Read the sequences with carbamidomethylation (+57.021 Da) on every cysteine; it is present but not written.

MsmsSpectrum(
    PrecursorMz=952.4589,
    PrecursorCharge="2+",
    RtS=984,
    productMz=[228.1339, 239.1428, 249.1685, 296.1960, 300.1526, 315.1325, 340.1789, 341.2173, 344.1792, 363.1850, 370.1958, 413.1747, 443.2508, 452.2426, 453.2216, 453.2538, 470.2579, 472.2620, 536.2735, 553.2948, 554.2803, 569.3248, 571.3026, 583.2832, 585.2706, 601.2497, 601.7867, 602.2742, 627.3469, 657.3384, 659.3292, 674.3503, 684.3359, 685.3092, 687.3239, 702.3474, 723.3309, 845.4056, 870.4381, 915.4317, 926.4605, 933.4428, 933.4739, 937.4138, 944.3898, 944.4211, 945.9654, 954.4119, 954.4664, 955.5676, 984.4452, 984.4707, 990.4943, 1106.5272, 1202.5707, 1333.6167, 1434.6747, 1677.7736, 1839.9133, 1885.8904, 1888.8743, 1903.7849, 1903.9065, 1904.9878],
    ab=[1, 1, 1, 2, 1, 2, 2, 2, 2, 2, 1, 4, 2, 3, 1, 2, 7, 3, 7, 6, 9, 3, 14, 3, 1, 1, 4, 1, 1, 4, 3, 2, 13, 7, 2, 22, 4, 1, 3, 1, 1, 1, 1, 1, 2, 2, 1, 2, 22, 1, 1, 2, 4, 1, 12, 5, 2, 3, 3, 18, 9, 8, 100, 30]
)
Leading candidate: QVIETMPDGPINM(ox)VDTK (confidence 0.99)
Mods: oxidation on M13 | Calculated mass: 1902.9067 Da | Error: -1.8 ppm | Explained intensity: 58% | Bonds covered: 9 of 16 | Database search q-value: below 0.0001 | Organism: Akkermansia muciniphila | Neutral mass: 1902.903 Da | Residues whose order the peaks leave open: Q1-V2, P7-D8, P10-I11, N12-V14, D15-K17
Peak identities:
mz,ion
363.1850,y3
723.3309,y6
933.4739,y8
990.4943,y9
1202.5707,y11
601.7867,y11 2+
1333.6167,y12
1434.6747,y13
228.1339,b2
341.2173,b3
470.2579,b4
571.3026,b5
702.3474,b6
452.2426,b4-H2O
553.2948,b5-H2O
554.2803,b5-NH3
684.3359,b6-H2O
685.3092,b6-NH3
954.4119,b9-NH3
674.3503,a6
1903.9065,precursor
344.1792,internal-IET
443.2508,internal-VIET

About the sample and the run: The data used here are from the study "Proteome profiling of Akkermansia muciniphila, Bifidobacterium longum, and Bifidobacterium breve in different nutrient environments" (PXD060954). The sample derives from Akkermansia muciniphila ATCC BAA-835. Protein digestion was performed with trypsin. The peptides were measured on timsTOF Pro.